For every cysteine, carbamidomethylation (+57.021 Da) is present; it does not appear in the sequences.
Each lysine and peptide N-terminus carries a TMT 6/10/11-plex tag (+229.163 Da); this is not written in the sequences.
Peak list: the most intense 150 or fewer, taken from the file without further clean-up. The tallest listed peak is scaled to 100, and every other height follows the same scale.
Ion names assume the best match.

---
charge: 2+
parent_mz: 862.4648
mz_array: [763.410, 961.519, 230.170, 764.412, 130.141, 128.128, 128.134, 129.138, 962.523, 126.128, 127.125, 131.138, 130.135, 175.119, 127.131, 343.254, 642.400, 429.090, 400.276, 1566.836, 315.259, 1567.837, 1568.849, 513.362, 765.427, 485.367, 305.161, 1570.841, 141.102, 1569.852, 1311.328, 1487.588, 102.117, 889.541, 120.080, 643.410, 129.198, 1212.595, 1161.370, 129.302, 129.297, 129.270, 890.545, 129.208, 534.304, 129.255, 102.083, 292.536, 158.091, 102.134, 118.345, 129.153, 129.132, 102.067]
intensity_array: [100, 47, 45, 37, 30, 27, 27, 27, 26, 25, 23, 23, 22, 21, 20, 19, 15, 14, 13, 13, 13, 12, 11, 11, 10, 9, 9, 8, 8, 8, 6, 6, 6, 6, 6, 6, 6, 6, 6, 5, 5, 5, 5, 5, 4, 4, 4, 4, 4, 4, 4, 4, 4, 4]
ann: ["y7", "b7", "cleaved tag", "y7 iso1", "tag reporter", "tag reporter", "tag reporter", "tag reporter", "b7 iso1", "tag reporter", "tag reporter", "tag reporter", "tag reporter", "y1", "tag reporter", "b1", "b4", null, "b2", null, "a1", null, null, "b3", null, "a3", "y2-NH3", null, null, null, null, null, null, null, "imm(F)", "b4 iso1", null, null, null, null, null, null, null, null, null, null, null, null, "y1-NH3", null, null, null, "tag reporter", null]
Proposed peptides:
#1 LGLEFGDPASSVFR (high, 90%)
Mods: only the fixed ones
Explained intensity: 77%
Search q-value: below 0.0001
Measured neutral mass: 1722.915 Da
Residues whose order the peaks leave open: F5-D7, P8-F13

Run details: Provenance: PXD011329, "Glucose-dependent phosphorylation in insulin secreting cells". The origin of the sample is Rattus norvegicus. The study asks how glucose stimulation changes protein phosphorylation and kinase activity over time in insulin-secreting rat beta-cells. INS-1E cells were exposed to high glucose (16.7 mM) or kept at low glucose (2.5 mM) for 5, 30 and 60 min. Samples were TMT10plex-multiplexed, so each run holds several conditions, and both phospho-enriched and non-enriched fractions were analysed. Sample details: strain: INS-1E; material: cell lysate; medium: Krebs-Ringer bicarbonate HEPES buffer; multiplexed conditions: high glucose 16.7 mM and low glucose 2.5 mM at 5, 30 and 60 min. Proteolysis: trypsin. Data acquired on LTQ Orbitrap Elite.